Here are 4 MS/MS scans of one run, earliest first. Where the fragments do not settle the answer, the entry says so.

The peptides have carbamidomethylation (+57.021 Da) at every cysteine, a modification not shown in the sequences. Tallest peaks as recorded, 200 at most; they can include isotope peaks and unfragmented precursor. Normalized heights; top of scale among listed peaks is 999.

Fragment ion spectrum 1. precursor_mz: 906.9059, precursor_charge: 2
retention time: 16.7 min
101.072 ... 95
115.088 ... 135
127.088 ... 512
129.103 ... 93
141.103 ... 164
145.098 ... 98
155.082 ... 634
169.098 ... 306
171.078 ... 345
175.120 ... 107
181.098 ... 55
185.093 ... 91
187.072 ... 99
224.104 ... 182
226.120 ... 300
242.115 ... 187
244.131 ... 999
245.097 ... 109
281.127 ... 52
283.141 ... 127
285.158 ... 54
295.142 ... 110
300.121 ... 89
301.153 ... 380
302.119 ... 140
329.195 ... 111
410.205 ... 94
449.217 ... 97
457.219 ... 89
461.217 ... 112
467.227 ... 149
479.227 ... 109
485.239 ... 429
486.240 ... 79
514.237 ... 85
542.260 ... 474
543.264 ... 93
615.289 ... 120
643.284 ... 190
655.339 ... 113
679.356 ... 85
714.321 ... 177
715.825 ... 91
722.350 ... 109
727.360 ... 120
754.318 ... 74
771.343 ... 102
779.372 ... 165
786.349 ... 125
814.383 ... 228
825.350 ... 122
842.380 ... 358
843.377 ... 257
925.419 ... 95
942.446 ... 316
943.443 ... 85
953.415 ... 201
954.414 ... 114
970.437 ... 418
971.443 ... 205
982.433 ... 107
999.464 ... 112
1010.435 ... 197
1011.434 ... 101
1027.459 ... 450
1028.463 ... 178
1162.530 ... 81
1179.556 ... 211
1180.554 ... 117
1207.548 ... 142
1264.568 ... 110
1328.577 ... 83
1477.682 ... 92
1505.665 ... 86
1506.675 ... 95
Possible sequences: {"QGDRGEAGAQGPM[Oxidation]GPSGPAG": "likely", "QGDRGEAGAQGP[Oxidation]MGPSGPAG": "unlikely"}
Protein: Collagen alpha-1(II) chain (COL2A1, P02458)
Peak annotations, taking the likeliest candidate: 244.131 y3; 301.153 y4; 485.239 y6; 542.260 y7; 786.349 y9; 457.219 b4; 514.237 b5; 643.284 b6; 714.321 b7; 771.343 b8; 842.380 b9; 970.437 b10; 1027.459 b11; 1328.577 b14; 226.120 y3-H2O; 283.141 y4-H2O; 467.227 y6-H2O; 722.350 y9-CH4SO; 779.372 y10-CH4SO; 754.318 b8-NH3; 825.350 b9-NH3; 953.415 b10-NH3; 1010.435 b11-NH3; 1207.548 b13-CH4SO; 1264.568 b14-CH4SO; 101.072 a1; 615.289 a6; 814.383 a9; 942.446 a10; 999.464 a11; 127.088 internal GP-CO; 141.103 internal PA-CO; 155.082 internal GP; 169.098 internal PA; 185.093 internal PS; 187.072 internal GE; 224.104 internal GPS-H2O; 242.115 internal GPS; 245.097 internal PM[Oxidation]; 302.119 internal GPM[Oxidation]; 410.205 internal PSGPA; 486.240 y6 13C; 543.264 y7 13C; 843.377 b9 13C; 943.443 a10 13C; 954.414 b10-NH3 13C; 971.443 b10 13C; 1011.434 b11-NH3 13C; 1028.463 b11 13C

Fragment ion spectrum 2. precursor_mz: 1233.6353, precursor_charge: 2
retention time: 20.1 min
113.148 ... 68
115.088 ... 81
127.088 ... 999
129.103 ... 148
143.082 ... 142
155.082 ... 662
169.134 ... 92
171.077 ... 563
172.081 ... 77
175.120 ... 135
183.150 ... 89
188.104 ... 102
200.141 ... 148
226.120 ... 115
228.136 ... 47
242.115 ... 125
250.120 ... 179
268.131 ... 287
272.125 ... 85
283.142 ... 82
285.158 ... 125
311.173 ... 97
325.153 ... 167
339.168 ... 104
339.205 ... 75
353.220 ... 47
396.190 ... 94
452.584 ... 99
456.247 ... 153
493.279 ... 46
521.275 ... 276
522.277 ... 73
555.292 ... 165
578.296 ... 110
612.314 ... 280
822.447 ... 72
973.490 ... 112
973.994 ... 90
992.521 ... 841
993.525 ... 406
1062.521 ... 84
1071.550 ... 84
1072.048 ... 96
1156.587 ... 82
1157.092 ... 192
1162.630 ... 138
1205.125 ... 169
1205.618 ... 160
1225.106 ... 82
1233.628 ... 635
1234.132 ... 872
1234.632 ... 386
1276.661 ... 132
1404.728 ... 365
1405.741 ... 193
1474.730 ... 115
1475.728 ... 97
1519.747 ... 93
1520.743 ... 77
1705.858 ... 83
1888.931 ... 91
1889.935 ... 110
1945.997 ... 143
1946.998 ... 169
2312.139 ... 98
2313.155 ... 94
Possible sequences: {"GPP[Oxidation]GPVGPSGKDGANGIP[Oxidation]GPIGP[Oxidation]P[Oxidation]GPR": "unlikely", "GPP[Oxidation]GPVGPSGKDGANGIP[Oxidation]GPIGPP[Oxidation]GP[Oxidation]R": "unlikely"}
Peak annotations, taking the likeliest candidate: 175.120 y1; 555.292 y5; 612.314 y6; 822.447 y8; 992.521 y10; 1162.630 y12; 1276.661 y13; 1404.728 y15; 1519.747 y16; 1888.931 y20; 1945.997 y21; 973.490 y21²⁺; 1071.550 y23²⁺; 2312.139 y25; 1156.587 y25²⁺; 1205.125 y26²⁺; 155.082 b2; 268.131 b3; 325.153 b4; 521.275 b6; 578.296 b7; 1062.521 b12; 1474.730 b17; 250.120 b3-H2O; 127.088 a2; 493.279 a6; 1225.106 p-NH3²⁺; 1233.628 p²⁺; 143.082 internal P[Oxidation]G-CO; 171.077 internal P[Oxidation]G; 242.115 internal GPS; 285.158 internal NGI; 311.173 internal GPVG; 172.081 internal P[Oxidation]G 13C; 522.277 b6 13C; 973.994 y21²⁺ 13C; 993.525 y10 13C; 1072.048 y23²⁺ 13C; 1157.092 y25²⁺ 13C; 1205.618 y26²⁺ 13C; 1234.132 p²⁺ 13C; 1234.632 p²⁺ 13C2; 1405.741 y15 13C; 1475.728 b17 13C; 1520.743 y16 13C; 1889.935 y20 13C; 1946.998 y21 13C; 2313.155 y25 13C

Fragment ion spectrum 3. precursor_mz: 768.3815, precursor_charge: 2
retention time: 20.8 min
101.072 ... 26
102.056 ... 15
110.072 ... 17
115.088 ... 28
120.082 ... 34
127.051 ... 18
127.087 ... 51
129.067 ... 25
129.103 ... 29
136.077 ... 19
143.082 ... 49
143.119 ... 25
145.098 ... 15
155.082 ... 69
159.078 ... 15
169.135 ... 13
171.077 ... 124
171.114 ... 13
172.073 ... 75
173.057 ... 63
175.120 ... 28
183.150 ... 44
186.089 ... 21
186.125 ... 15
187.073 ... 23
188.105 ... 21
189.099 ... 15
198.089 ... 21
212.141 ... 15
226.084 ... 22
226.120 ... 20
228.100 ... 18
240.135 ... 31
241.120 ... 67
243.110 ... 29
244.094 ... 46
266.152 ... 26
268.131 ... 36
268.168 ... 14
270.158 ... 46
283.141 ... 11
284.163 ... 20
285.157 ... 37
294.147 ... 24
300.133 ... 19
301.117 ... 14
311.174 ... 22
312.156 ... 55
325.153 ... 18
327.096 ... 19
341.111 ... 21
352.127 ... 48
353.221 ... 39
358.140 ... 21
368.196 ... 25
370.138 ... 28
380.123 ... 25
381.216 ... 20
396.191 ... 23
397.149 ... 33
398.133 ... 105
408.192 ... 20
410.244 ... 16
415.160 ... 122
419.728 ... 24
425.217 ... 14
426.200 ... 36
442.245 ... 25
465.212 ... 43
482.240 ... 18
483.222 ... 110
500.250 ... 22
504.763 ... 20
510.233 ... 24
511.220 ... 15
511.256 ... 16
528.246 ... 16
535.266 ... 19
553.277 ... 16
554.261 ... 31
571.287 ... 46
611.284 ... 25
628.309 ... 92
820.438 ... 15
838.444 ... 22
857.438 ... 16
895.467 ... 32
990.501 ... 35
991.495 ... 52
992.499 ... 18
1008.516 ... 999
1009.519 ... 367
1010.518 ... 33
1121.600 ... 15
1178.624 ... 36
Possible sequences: {"DGANGIP[Oxidation]GPIGP[Oxidation]P[Oxidation]GP[Oxidation]R": "likely"}
Peak annotations: 175.120 y1; 571.287 y5; 628.309 y6; 838.444 y8; 419.728 y8²⁺; 895.467 y9; 1008.516 y10; 504.763 y10²⁺; 1121.600 y11; 1178.624 y12; 173.057 b2; 244.094 b3; 358.140 b4; 415.160 b5; 528.246 b6; 270.158 y2-H2O; 554.261 y5-NH3; 611.284 y6-NH3; 991.495 y10-NH3; 226.084 b3-H2O; 341.111 b4-NH3; 397.149 b5-H2O; 398.133 b5-NH3; 510.233 b6-H2O; 511.220 b6-NH3; 500.250 a6; 101.072 internal GA-CO; 127.087 internal GP-CO; 129.067 internal GA; 143.082 internal P[Oxidation]G-CO; 143.119 internal GI-CO; 155.082 internal GP; 171.077 internal P[Oxidation]G; 171.114 internal GI; 172.073 internal NG; 186.089 internal AN; 243.110 internal GAN; 268.131 internal P[Oxidation]GP; 268.168 internal GPI; 284.163 internal GIP[Oxidation]; 285.157 internal NGI; 300.133 internal GANG; 381.216 internal IP[Oxidation]GP; 992.499 y10-NH3 13C; 1009.519 y10 13C; 1010.518 y10 13C2

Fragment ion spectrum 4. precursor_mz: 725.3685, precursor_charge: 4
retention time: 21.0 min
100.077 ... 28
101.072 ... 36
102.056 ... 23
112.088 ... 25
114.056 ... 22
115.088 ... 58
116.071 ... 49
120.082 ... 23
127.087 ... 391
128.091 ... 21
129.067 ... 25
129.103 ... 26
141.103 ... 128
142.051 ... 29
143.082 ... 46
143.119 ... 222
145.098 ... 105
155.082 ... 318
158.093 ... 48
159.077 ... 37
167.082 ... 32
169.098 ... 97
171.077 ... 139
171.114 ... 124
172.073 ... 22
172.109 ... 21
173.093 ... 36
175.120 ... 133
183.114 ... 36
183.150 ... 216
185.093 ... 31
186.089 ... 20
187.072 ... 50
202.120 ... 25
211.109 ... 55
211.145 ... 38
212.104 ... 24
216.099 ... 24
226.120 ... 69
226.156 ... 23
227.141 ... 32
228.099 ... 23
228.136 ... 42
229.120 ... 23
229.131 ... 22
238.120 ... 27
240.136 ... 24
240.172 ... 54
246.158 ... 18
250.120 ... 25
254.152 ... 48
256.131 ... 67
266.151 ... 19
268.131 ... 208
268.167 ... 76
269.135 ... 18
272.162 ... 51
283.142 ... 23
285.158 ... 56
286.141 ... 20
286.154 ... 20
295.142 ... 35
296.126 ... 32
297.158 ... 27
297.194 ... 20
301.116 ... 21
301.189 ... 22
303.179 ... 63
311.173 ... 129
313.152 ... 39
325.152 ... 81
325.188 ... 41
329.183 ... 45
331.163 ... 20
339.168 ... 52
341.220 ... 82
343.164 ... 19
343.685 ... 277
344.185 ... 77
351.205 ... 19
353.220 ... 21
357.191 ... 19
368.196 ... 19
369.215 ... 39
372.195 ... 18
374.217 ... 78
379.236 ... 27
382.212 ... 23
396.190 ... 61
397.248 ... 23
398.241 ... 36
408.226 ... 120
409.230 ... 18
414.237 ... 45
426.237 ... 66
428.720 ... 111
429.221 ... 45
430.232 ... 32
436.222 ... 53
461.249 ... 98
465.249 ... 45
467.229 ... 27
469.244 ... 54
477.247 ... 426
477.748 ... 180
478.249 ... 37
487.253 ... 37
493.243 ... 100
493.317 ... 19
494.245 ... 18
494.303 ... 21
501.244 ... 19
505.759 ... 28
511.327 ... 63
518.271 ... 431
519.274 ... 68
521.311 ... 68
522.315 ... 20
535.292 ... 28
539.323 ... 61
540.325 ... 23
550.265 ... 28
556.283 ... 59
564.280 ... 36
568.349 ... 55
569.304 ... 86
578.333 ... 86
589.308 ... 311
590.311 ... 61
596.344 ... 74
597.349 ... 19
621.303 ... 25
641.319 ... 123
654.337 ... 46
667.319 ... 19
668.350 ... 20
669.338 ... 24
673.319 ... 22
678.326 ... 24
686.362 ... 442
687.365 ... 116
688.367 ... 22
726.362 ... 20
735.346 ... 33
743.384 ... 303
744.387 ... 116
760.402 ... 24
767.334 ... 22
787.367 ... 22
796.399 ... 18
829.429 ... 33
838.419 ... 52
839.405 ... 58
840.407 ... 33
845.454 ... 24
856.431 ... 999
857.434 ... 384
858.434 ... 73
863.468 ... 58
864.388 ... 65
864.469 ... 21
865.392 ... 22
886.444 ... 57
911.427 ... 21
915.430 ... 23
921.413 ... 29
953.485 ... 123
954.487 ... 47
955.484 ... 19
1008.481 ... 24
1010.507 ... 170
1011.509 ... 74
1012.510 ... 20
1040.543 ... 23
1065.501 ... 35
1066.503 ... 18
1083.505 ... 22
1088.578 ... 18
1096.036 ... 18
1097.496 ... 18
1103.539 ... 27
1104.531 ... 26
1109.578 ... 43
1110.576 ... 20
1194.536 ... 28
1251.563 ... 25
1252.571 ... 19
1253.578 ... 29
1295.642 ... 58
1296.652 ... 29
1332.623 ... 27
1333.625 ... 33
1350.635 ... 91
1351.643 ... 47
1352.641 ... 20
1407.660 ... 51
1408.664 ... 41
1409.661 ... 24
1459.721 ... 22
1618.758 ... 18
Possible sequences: {"GLTGPIGPP[Oxidation]GP[Oxidation]AGANGEKGEVGPP[Oxidation]GPAGSAGAR": "possible", "GLTGPIGP[Oxidation]P[Oxidation]GPAGANGEKGEVGPP[Oxidation]GPAGSAGAR": "unlikely"}
Peak annotations, taking the likeliest candidate: 175.120 y1; 246.158 y2; 303.179 y3; 374.217 y4; 461.249 y5; 518.271 y6; 589.308 y7; 686.362 y8; 343.685 y8²⁺; 743.384 y9; 372.195 y9²⁺; 856.431 y10; 428.720 y10²⁺; 953.485 y11; 477.247 y11²⁺; 1010.507 y12; 505.759 y12²⁺; 1109.578 y13; 1295.642 y15; 1103.539 y25²⁺; 171.114 b2; 272.162 b3; 329.183 b4; 426.237 b5; 539.323 b6; 596.344 b7; 863.468 b10; 158.093 y1-NH3; 229.131 y2-NH3; 286.154 y3-NH3; 357.191 y4-NH3; 501.244 y6-NH3; 668.350 y8-H2O; 669.338 y8-NH3; 838.419 y10-H2O; 839.405 y10-NH3; 796.399 y18-H2O²⁺; 254.152 b3-H2O; 311.173 b4-H2O; 408.226 b5-H2O; 521.311 b6-H2O; 578.333 b7-H2O; 845.454 b10-H2O; 886.444 b20-H2O²⁺; 143.119 a2; 301.189 a4; 398.241 a5; 511.327 a6; 568.349 a7; 101.072 internal AG-CO; 127.087 internal GP-CO; 129.067 internal AG; 141.103 internal PA-CO; 143.082 internal P[Oxidation]G-CO; 155.082 internal GP; 159.077 internal TG; 169.098 internal PA; 171.077 internal P[Oxidation]G; 172.073 internal NG; 183.114 internal PP[Oxidation]-CO; 183.150 internal PI-CO; 185.093 internal P[Oxidation]A; 186.089 internal AN; 187.072 internal GE; 211.109 internal PP[Oxidation]; 211.145 internal PI; 216.099 internal AGS; 226.120 internal GPA; 229.120 internal EV; 238.120 internal TGP-H2O; 256.131 internal TGP; 268.131 internal GPP[Oxidation]; 268.167 internal GPI; 283.142 internal GPAG; 286.141 internal GEV; 301.116 internal NGE; 313.152 internal P[Oxidation]AGA; 325.152 internal GPP[Oxidation]G; 325.188 internal GPIG; 339.168 internal P[Oxidation]GPA; 343.164 internal GEVG; 369.215 internal LTGP; 396.190 internal P[Oxidation]GPAG; 414.237 internal KGEV; 436.222 internal PP[Oxidation]GPA; 493.243 internal PP[Oxidation]GPAG; 535.292 internal PIGPP[Oxidation]G; 102.056 imm. E; 112.088 imm. R-NH3; 128.091 internal GP-CO 13C; 269.135 internal GPP[Oxidation] 13C; 344.185 y8²⁺ 13C; 409.230 b5-H2O 13C; 429.221 y10²⁺ 13C; 477.748 y11²⁺ 13C; 478.249 y11²⁺ 13C2; 494.245 internal PP[Oxidation]GPAG 13C; 519.274 y6 13C; 522.315 b6-H2O 13C; 540.325 b6 13C; 590.311 y7 13C; 597.349 b7 13C; 687.365 y8 13C; 688.367 y8 13C2; 744.387 y9 13C; 840.407 y10-NH3 13C; 857.434 y10 13C; 858.434 y10 13C2; 864.469 b10 13C; 954.487 y11 13C; 955.484 y11 13C2; 1011.509 y12 13C; 1012.510 y12 13C2; 1110.576 y13 13C; 1296.652 y15 13C

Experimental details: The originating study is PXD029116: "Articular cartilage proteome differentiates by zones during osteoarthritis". The origin of the sample is Homo sapiens. The sample: material: articular cartilage; extract: superficial zone. The enzyme used for digestion was trypsin. What were the spectra measured on? Q Exactive.